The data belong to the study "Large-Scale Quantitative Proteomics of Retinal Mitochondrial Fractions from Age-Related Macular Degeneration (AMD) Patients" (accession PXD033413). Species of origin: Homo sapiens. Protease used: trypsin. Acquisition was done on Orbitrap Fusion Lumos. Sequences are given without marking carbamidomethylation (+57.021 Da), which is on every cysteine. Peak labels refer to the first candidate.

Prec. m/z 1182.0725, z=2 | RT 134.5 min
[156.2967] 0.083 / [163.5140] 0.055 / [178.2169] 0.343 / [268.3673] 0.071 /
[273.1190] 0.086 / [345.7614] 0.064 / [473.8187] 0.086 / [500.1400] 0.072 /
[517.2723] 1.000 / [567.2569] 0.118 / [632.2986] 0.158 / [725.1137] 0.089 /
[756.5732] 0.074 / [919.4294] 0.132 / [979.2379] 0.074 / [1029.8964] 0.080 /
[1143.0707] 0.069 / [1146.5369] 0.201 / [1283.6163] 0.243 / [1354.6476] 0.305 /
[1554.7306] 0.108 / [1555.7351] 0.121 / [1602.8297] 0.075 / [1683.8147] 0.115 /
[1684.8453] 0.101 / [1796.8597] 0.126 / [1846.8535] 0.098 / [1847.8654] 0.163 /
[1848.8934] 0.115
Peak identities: 273.1190 -> b3, 517.2723 -> y5, 567.2569 -> b5, 632.2986 -> y6, 919.4294 -> y8, 1146.5369 -> y10, 1283.6163 -> y11, 1354.6476 -> y12, 1683.8147 -> y15, 1796.8597 -> y16, 1846.8535 -> b16, 1847.8654 -> b16 13C
Candidate peptides: {"SGQFFLESIAHNITWDPTGSR": "90%"}
Modifications: none | Molecular formula: C106H155N29O33 | Monoisotopic mass: 2362.1342 Da | Cleavages seen: 9 of 20 | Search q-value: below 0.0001 | Species: Homo sapiens | Order taken from the database: S1-Q3, E7-I9, N12-I13, T14-W15, P17-R21